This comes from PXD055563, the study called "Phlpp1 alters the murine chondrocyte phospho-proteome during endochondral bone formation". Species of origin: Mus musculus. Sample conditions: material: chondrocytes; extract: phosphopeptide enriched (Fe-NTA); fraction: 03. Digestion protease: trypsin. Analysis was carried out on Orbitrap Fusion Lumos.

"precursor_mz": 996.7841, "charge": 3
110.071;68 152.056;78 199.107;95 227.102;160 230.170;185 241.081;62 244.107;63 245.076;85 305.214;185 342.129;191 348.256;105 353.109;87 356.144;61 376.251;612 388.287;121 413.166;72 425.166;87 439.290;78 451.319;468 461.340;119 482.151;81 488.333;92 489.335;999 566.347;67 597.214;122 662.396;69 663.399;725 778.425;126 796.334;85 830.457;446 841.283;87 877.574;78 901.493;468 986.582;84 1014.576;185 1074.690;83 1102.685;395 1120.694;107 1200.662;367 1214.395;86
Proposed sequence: (+304.21)-AIPEDAIPEES(+79.97)GDEDEEDPDK(+304.21)
How sure: good, 90%
Formula: C110[13C]14H193N24[15N]4O54P
Error: -0.0 ppm
Protein's organism: Mus musculus
Specificity: one end was not made by the enzyme
Residues whose order the peaks leave open: P3-D5, P8-E17
Matched peaks:
199.11	int PE-CO
227.10	int PE
245.08	int ED
305.21	cleaved tag
342.13	int PED
348.26	a1
356.14	int PEE
376.25	b1
413.17	int PEDA
451.32	y1
461.34	a2
489.34	b2
566.35	y2
663.40	y3
778.43	y4
830.46	b5
901.49	b6
986.58	a7
1014.58	b7